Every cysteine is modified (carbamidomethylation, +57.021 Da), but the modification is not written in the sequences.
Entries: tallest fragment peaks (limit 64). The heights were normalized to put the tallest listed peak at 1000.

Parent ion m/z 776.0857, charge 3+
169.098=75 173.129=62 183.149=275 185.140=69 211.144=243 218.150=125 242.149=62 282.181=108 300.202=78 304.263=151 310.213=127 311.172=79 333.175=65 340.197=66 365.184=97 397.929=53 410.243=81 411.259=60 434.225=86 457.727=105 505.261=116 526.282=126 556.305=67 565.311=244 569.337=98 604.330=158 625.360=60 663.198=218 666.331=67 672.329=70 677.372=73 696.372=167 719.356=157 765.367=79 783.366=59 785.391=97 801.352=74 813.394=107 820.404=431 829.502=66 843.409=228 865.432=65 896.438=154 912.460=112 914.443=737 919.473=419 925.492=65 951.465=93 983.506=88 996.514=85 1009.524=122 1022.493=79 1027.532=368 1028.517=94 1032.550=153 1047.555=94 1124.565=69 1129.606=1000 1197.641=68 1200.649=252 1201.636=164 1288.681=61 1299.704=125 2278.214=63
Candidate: LTQEELEALVAPLVTDVATDAK
Probability: 99%
Formula: C102H172N24O37 | Calculated monoisotopic mass: 2325.2315 Da | Bond coverage: 14 of 21 | Source protein: ATP citrate synthase (TGGT1_223840, S7UW82) | Protein positions: 239-260 | Residues whose order the peaks leave open: L1-E7, A21-K22
Peak annotations: internal-AP = 169.098, internal-PL-CO = 183.149, internal-PL = 211.144, y2 = 218.150, internal-APL = 282.181, internal-PLV = 310.213, y3 = 333.175, internal-PLVT = 411.259, y4 = 434.225, y5 = 505.261, y11-H2O^2 = 556.305, y11^2 = 565.311, y6 = 604.330, internal-PLVTDV = 625.360, y7 = 719.356, y8 = 820.404, b7 = 843.409, b8-H2O = 896.438, b8 = 914.443, y9 = 919.473, b9-H2O = 1009.524, b9 = 1027.532, y10 = 1032.550, y20-H2O^2 = 1047.555, y11 = 1129.606, b11 = 1197.641, y12 = 1200.649, y13 = 1299.704

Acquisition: The sample was obtained from Toxoplasma gondii GT1. Sample conditions: material: tachyzoites. Digested with trypsin. Spectrometer: Q Exactive.